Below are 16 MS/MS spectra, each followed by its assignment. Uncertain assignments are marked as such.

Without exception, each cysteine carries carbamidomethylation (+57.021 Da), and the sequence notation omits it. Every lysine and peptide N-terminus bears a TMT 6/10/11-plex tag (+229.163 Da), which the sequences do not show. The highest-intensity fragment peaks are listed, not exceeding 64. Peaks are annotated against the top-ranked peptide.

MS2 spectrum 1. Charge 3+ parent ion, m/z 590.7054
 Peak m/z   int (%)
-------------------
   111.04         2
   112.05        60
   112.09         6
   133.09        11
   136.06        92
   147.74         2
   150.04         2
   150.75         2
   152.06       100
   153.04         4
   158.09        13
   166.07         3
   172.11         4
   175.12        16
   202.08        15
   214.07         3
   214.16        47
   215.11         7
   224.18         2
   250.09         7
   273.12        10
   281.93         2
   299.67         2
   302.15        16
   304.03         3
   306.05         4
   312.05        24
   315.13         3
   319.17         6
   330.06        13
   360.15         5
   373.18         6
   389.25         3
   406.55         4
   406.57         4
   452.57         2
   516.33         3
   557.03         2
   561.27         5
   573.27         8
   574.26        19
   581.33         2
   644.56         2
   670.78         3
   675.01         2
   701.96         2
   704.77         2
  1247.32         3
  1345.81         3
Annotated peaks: none
Match: none found

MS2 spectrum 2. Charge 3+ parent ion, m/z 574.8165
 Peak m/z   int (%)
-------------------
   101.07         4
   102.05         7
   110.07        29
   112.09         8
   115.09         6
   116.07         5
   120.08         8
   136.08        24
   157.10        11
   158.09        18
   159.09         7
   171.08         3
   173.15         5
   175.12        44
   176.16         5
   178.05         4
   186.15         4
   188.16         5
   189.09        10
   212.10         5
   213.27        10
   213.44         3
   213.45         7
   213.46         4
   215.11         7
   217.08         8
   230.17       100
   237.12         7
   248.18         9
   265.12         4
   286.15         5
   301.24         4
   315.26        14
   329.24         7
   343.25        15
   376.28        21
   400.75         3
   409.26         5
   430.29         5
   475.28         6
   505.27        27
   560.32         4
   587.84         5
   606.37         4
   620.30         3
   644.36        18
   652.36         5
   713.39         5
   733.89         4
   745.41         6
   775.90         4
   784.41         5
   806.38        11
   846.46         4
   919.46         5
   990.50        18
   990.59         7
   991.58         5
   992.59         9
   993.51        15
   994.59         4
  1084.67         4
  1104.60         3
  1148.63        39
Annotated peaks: none
Match: no confident match

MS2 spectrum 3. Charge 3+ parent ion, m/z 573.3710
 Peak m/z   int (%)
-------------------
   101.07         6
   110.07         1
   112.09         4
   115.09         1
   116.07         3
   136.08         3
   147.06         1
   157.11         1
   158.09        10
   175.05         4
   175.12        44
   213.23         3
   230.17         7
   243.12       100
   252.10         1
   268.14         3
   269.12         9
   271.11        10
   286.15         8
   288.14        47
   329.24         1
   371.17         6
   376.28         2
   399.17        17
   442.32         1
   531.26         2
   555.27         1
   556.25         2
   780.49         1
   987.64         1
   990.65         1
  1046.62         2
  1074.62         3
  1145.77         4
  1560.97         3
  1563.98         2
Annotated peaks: 376.28 [y1], 780.49 [b5-NH3], 101.07 [imm Q], 230.17 [intact tag]
Match: QNLVIMGKK [0.35]

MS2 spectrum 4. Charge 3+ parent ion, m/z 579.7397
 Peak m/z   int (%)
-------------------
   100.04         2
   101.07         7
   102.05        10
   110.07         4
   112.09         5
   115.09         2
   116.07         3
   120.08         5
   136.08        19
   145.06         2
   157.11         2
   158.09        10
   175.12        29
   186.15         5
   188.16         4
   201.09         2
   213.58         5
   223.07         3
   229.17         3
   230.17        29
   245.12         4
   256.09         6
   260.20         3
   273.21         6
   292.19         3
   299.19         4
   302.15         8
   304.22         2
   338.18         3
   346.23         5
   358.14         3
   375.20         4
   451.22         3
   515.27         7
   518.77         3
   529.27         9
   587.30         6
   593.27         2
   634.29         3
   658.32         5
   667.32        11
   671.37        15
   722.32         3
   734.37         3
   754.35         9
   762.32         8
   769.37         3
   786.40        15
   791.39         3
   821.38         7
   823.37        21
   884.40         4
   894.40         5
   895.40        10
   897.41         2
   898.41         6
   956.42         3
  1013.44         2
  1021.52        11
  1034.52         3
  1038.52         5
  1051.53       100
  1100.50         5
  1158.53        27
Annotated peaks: none
Match: no confident match

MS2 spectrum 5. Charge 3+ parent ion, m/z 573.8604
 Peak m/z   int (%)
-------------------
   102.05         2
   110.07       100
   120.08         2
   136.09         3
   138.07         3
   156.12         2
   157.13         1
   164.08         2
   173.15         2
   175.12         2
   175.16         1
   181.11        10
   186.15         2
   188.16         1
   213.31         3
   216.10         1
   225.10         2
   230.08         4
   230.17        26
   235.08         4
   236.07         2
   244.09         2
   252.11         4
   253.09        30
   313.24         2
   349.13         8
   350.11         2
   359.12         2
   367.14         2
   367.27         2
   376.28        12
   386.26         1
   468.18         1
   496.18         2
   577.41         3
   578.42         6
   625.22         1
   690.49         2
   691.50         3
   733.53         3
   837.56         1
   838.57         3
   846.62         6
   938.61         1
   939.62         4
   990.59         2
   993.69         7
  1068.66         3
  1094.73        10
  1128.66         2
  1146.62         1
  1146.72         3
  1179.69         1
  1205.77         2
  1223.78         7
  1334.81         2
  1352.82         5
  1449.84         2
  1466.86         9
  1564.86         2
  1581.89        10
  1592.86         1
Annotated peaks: none
Match: unknown

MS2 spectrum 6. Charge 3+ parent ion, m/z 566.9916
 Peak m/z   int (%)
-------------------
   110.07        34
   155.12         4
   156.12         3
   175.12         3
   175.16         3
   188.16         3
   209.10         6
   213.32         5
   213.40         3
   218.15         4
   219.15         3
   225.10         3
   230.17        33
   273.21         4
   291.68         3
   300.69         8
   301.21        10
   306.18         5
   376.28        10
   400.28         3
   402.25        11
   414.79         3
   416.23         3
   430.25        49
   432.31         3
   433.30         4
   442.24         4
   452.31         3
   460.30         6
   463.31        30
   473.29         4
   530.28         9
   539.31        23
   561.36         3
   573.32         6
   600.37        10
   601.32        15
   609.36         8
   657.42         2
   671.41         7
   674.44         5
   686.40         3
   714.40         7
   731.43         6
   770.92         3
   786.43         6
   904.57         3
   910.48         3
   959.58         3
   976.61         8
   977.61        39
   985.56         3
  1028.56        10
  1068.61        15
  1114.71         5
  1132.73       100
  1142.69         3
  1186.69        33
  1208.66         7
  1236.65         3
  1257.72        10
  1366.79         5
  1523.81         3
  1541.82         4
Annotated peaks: none
Match: unassigned

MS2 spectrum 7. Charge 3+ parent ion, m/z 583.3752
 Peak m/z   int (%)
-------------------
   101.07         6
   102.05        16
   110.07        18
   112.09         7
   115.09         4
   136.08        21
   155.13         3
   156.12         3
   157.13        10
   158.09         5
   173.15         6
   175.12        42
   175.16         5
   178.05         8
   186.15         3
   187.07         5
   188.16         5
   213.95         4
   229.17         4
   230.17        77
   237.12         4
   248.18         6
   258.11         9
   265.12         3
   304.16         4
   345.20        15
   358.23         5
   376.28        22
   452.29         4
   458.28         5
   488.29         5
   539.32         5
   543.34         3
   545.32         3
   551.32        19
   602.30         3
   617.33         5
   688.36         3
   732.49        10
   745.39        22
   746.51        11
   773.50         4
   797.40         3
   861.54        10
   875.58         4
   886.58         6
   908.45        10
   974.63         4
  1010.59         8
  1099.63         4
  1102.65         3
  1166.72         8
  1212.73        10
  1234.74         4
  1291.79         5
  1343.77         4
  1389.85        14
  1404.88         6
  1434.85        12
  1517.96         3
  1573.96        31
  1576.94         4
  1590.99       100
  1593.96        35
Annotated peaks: none
Match: unassigned

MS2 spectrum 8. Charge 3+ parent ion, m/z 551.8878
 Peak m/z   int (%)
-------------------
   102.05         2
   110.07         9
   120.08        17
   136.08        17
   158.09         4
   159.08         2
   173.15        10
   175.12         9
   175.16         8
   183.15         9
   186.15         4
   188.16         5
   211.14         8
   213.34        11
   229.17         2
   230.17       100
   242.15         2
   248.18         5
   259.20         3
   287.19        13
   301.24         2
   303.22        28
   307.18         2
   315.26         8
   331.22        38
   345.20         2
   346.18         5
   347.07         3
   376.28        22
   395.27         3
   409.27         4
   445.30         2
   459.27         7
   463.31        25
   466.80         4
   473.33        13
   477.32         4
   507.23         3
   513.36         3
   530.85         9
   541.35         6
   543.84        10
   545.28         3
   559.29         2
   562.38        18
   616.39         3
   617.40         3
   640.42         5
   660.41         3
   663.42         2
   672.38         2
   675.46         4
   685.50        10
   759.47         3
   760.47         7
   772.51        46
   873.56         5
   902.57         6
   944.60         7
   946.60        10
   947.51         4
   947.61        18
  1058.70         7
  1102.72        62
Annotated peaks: none
Match: unidentified

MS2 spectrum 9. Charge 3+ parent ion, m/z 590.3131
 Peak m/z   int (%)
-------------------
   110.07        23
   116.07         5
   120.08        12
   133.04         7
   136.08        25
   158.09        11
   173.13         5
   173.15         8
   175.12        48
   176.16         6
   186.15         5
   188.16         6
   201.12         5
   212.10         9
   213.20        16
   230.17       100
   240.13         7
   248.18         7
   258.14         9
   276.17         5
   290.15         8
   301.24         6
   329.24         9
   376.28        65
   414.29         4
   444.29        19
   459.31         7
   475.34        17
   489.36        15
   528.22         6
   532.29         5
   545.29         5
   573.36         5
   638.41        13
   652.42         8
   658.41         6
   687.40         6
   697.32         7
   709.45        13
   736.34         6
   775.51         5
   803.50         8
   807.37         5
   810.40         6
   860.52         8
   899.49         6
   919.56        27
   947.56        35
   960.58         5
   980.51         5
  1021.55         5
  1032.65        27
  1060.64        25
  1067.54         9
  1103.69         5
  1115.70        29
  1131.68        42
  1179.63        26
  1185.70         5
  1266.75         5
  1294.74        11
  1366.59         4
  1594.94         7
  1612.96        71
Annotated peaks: none
Match: no reliable match

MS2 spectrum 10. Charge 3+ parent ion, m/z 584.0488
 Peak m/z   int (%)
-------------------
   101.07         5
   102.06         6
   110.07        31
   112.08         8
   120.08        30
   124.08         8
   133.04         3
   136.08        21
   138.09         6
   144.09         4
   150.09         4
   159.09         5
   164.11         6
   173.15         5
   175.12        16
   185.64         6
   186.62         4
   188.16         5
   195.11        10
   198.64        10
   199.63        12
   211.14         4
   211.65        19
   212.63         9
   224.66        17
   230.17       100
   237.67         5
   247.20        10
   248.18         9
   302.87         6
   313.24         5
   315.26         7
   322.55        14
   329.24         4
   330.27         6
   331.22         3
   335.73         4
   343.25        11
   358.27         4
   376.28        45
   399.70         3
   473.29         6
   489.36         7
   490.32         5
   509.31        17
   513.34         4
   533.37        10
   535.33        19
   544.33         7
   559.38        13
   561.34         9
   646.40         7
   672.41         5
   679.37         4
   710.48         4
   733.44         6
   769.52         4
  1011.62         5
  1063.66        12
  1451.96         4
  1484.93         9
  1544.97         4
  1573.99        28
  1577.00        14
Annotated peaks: none
Match: no peptide assigned

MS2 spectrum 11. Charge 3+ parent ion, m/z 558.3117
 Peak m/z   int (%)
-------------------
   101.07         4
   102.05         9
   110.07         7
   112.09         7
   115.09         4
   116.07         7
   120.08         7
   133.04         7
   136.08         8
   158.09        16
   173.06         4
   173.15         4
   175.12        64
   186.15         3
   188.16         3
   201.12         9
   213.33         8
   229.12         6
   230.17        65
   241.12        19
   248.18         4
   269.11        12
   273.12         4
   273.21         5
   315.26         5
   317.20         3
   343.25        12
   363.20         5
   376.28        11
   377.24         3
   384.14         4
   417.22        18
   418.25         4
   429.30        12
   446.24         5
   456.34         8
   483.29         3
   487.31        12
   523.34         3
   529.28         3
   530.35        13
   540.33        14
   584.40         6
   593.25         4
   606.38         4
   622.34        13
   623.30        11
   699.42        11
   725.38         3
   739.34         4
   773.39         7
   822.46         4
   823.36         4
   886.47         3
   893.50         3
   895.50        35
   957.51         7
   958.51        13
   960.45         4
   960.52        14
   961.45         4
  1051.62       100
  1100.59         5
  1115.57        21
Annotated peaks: none
Match: unknown

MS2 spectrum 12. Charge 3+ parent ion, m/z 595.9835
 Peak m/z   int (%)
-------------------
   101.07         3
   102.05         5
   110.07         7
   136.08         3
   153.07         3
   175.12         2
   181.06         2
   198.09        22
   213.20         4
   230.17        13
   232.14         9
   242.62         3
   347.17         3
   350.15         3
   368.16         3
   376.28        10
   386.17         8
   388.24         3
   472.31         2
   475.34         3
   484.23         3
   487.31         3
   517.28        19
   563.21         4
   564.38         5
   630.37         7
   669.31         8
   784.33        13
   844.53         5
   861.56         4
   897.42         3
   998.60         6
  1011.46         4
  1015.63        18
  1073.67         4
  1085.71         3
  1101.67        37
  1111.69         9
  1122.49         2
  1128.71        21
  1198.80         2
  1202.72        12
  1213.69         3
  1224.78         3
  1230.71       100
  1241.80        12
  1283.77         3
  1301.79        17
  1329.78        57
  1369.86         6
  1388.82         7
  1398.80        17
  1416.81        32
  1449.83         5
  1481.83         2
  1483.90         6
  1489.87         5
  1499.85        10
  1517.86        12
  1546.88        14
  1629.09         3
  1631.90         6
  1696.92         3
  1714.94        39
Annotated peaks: none
Match: no reliable match

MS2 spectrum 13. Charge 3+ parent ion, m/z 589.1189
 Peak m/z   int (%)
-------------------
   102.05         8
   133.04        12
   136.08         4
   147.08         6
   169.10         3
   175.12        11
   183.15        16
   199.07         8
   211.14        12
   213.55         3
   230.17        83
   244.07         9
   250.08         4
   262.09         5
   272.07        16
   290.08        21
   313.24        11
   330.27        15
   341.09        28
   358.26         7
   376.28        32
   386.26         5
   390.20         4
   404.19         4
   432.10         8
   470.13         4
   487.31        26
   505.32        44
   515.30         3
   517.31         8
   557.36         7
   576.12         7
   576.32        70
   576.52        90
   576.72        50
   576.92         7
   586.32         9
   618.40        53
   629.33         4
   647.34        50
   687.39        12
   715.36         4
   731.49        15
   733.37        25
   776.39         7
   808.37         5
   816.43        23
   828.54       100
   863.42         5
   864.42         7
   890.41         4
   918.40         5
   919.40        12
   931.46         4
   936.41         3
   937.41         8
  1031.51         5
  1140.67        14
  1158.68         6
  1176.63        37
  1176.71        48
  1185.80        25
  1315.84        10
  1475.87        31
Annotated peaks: none
Match: unidentified

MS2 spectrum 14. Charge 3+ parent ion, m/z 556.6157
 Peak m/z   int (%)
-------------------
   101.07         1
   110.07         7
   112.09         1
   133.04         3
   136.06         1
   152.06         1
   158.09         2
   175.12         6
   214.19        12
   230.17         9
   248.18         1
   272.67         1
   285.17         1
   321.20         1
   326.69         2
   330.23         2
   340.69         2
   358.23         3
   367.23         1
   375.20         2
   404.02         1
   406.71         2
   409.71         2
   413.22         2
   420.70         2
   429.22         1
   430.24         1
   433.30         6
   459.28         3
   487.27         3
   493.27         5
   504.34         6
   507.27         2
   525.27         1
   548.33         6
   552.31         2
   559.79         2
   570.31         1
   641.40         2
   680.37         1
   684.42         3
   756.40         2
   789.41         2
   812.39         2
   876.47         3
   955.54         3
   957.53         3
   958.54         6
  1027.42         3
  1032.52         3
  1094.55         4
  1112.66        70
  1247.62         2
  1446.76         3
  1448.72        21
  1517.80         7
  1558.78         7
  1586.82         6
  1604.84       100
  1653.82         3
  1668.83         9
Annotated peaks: 433.30 [y2], 504.34 [y3], 876.47 [y6], 1094.55 [y8], 230.17 [intact tag]
Match: ENTM[Oxidation]AENEAGK [0.25]

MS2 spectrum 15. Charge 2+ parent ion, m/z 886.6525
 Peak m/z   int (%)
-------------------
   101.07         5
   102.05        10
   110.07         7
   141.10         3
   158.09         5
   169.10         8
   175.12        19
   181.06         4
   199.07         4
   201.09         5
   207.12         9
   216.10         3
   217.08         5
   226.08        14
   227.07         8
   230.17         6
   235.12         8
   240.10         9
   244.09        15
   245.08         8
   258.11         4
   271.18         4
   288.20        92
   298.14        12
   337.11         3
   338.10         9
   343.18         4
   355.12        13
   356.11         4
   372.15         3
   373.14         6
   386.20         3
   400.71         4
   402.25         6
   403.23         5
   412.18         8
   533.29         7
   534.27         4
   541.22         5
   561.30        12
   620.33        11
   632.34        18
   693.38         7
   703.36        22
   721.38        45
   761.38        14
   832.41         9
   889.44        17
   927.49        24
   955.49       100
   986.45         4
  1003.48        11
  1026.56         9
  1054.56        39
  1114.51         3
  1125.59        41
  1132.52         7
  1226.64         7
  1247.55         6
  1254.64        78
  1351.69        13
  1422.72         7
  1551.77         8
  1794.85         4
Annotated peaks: none
Match: unidentified

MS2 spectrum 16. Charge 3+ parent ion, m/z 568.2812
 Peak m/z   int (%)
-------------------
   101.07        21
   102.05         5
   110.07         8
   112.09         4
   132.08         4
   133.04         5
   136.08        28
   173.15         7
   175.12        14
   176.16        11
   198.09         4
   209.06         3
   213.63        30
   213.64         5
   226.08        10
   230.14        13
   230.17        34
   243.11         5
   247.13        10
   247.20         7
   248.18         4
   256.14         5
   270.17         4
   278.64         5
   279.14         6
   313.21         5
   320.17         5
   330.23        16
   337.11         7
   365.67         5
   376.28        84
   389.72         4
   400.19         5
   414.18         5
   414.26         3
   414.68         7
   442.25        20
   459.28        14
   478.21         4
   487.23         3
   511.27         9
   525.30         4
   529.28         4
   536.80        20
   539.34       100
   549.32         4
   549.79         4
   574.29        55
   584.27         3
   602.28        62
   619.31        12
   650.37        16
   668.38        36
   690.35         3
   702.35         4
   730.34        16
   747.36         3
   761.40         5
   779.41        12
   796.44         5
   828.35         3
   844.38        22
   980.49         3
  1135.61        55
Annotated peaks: none
Match: unidentified

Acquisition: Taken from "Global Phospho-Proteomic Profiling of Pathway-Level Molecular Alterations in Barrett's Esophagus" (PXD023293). Sample species: Homo sapiens. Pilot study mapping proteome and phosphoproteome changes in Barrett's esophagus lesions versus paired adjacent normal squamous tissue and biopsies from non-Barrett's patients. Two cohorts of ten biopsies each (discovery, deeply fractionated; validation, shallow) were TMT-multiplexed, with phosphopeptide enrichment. Digestion: trypsin. Instrument | Q Exactive HF-X. Note that fragments of known charge are reported as if singly charged.